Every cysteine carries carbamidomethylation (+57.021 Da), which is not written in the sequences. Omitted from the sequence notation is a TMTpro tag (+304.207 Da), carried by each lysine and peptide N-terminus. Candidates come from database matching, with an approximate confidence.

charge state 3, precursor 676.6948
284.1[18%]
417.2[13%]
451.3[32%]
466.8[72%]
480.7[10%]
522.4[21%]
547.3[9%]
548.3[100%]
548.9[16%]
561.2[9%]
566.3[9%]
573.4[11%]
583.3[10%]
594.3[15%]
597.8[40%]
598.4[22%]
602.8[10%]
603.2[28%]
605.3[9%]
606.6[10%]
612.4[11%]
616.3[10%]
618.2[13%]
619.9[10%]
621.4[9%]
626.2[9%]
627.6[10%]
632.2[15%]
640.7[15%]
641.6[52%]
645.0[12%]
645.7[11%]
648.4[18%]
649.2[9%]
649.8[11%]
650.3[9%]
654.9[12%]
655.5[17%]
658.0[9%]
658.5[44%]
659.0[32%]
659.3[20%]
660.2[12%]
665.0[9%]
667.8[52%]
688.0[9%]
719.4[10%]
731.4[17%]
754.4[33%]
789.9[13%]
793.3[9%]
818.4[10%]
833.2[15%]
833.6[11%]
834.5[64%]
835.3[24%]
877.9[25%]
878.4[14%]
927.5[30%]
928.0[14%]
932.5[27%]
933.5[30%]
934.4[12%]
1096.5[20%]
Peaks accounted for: 834.5 is y7 | 933.5 is y8 +V | 1096.5 is y9 +Y | 655.5 is y11++ +NV | 719.4 is b4 | 833.2 is b5 +N | 932.5 is b6 +V | 548.3 is b7++ +Y | 597.8 is b8++ +V | 877.9 is b13++ | 927.5 is b14++ +V | 466.8 is b6++ or y8++ | 835.3 is y7 13C | 934.4 is y8 13C
Suggested sequence: DDAINVYVGQDFLVR, confident
PTMs: only the fixed ones
Error: -1.1 ppm
Protein's organism: Streptomyces formicae
Residues the ladder does not order: D1-I4, G9-L13

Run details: This sample is of Streptomyces formicae origin. Proteolytic enzyme: trypsin. Which instrument and fragmentation? Orbitrap Eclipse and CID. Fragment m/z values are accurate only to about 0.5.